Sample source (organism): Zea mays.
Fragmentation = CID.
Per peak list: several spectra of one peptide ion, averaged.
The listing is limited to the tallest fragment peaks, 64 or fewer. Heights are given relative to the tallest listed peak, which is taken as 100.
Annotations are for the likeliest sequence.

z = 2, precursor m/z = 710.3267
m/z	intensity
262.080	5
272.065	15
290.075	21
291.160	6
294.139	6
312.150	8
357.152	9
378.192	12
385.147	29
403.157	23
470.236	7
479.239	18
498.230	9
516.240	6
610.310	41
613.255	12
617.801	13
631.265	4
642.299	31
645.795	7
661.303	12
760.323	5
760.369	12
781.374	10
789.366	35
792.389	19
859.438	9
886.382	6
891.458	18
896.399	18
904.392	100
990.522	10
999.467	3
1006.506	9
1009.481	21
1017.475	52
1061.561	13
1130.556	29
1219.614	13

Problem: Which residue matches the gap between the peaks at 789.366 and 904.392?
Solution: Gap of 115.026 observed, consistent with residue mass 115.027 for aspartate (D).

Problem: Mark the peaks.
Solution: y3 (291.16), y4 (378.19), y5 (479.24), y6 (642.30), y7 (789.37), y8 (904.39), y9 (1017.48), y10 (1130.56), y11++ (645.80), b2 (290.08), b3 (403.16), b4 (516.24), b5 (631.27), y8-H2O (886.38), y9-H2O (999.47), b2-H2O (272.07), b3-H2O (385.15), b4-H2O (498.23), b5-H2O (613.26), b6-H2O (760.32), a2 (262.08)

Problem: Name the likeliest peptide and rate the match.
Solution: {"EC[+57.0215]LIDFYTSSGK": "99%"}

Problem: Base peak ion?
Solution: The peak at m/z 904.392 is assigned to y8, which represents the last 8 residues (DFYTSSGK), charge 1+.

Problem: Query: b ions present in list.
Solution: b2, b3, b4 and b5.

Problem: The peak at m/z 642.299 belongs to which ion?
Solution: Peak m/z 642.299 -> y6: the last 6 residues (YTSSGK), charge 1+.